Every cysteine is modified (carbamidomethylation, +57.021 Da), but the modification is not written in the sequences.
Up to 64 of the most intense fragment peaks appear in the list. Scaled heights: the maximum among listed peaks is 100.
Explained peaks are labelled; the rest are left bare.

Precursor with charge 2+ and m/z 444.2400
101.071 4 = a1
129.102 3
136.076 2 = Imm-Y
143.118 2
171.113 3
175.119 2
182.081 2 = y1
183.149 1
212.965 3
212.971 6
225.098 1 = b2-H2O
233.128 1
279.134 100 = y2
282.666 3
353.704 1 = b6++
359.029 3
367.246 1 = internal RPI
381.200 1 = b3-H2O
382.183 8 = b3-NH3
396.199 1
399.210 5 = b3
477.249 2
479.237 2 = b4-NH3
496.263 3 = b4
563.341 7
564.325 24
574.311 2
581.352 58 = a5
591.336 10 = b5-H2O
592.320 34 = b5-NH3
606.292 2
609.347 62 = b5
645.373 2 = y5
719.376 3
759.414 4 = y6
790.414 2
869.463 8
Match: QNRPIPY
Certainty: almost certain
Alternative assignments: none close
Calculated monoisotopic mass: 886.4661 Da

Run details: Taxon: Nicotiana benthamiana. The sample: material: leaf; extract: streptavidin-enriched biotinylated proteins; treatment: biotin labelling; method: Q Exactive HF, top7; pooled peak list. Peptides were generated by digestion with trypsin. Fragments with a clear isotope pattern were recalculated as singly charged ions.